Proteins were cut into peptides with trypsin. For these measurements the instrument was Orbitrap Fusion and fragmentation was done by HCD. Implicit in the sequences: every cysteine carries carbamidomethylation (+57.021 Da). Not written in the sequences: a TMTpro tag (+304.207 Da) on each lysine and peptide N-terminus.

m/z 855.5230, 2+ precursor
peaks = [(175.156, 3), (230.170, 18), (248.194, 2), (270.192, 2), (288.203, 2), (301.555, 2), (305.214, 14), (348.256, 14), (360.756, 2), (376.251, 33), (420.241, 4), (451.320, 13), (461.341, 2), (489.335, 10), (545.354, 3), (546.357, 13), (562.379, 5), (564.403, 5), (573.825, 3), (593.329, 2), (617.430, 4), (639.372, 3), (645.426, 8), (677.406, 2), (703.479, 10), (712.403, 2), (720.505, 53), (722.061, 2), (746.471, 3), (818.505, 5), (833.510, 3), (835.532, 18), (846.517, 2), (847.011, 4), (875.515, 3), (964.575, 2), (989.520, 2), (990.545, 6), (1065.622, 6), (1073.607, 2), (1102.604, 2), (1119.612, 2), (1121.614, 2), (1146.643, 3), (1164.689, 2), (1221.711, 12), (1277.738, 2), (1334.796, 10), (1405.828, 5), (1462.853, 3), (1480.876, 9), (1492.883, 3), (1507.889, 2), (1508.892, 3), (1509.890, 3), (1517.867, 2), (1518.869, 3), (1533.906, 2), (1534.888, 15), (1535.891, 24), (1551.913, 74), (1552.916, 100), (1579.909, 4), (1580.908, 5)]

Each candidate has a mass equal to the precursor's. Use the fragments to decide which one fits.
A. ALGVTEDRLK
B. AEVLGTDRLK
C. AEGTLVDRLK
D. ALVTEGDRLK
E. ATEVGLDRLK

Answer: A
Matching the b and y ions to the spectrum gives 18 for A, 10 for B, 10 for C, 13 for D and 10 for E.

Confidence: high
Explained peaks: 720.51 = y(3), 376.25 = b(1), 835.53 = y(4), 305.21 = whole tag, 348.26 = a(1), 451.32 = y(1), 546.36 = b(3), 1221.71 = y(8), 1334.80 = y(9), 489.34 = b(2), 703.48 = y(3)-NH3, 645.43 = b(4), 990.55 = b(7), 1065.62 = y(6), 818.51 = y(4)-NH3, 564.40 = y(2), 617.43 = a(4), 847.01 = precursor-NH3++, 746.47 = b(5), 573.83 = b(8)++, 875.52 = b(6), 1146.64 = b(8), 1164.69 = y(7), 461.34 = a(2), 964.58 = y(5), 270.19 = internal-RL, 846.52 = precursor-H2O++